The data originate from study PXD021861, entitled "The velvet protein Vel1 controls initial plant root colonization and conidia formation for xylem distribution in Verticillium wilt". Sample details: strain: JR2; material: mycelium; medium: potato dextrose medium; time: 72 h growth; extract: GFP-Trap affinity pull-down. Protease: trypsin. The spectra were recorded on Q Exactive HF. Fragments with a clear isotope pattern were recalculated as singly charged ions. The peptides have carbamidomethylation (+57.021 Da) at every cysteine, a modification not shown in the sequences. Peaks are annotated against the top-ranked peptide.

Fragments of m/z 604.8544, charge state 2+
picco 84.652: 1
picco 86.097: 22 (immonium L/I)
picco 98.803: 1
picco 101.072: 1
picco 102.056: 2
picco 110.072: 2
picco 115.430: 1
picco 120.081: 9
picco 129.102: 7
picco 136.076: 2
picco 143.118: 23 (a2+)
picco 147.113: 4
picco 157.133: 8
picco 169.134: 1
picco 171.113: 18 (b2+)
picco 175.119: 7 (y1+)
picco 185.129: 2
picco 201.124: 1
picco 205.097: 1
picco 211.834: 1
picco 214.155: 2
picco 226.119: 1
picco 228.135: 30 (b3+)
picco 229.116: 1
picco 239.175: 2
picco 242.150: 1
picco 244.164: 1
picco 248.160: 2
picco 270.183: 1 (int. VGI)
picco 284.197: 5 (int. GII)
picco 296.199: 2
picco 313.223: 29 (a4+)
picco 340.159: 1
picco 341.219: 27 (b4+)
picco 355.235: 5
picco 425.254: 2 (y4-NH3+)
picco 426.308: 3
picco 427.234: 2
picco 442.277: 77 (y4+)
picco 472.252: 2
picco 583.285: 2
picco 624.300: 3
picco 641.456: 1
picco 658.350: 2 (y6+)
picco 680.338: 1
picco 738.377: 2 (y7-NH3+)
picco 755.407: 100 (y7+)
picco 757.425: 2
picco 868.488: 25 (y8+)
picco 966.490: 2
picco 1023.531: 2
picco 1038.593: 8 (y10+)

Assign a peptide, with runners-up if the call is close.
AVGIIPTDPAVR (0.99)

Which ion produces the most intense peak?
Assignment for m/z 755.407: y7+, i.e. the last 7 residues (PTDPAVR), charge 1+.

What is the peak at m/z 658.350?
The peak at m/z 658.350 belongs to y6+, i.e. the last 6 residues (TDPAVR), charge 1+.

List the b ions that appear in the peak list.
b2, b3 and b4.

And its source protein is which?
IMP-specific 5'-nucleotidase 1 (BJF96_g10136, A0A2J8DYS2), residues 293 to 304 (not unique: other genes encoding it, 1).